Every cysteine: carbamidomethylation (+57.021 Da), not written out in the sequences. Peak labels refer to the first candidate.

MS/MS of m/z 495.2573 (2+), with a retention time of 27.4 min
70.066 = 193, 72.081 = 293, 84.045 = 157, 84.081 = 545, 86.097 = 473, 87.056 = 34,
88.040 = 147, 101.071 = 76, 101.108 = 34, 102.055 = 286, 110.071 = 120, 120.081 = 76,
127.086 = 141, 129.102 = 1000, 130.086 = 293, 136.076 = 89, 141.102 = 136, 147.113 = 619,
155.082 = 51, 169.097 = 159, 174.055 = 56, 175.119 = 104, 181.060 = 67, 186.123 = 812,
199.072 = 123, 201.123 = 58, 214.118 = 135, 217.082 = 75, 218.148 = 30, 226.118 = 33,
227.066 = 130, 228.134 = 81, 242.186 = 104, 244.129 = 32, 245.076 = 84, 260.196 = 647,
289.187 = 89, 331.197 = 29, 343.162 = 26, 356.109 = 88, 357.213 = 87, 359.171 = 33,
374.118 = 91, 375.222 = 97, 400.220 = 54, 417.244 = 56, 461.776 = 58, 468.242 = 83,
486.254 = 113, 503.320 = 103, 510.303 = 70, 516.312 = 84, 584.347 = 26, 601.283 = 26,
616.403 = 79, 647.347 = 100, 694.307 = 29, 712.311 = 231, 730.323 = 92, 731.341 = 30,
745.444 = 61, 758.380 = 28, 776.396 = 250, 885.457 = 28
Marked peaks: 84.045 (imm E-H2O); 84.081 (imm K-NH3); 86.097 (imm L/I); 88.040 (imm D); 101.108 (imm K); 102.055 (a1); 129.102 (y1-H2O); 130.086 (y1-NH3); 147.113 (y1); 217.082 (a2); 227.066 (b2-H2O); 242.186 (y2-H2O); 245.076 (b2); 260.196 (y2); 356.109 (b3-H2O); 357.213 (y3-H2O); 374.118 (b3); 375.222 (y3); 486.254 (prec-H2O 2+); 503.320 (y4); 616.403 (y5); 712.311 (b6-H2O); 730.323 (b6); 745.444 (y6)
Peptide candidates: {"EDELKDLK": "90%"}
Formula: C42H72N10O17; Theoretical neutral mass: 988.5077 Da; Mass error: -7.7 ppm; Bond coverage: 6 of 7; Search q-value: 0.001; Protein match: Myosin motor domain-containing protein (DPMN_026642, A0A9D4RDQ0); Location: 1066-1073; Order not fixed by the main ion series: E1-D2

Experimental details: Species: Dreissena polymorpha. Cleaved with trypsin. Recorded on Q Exactive.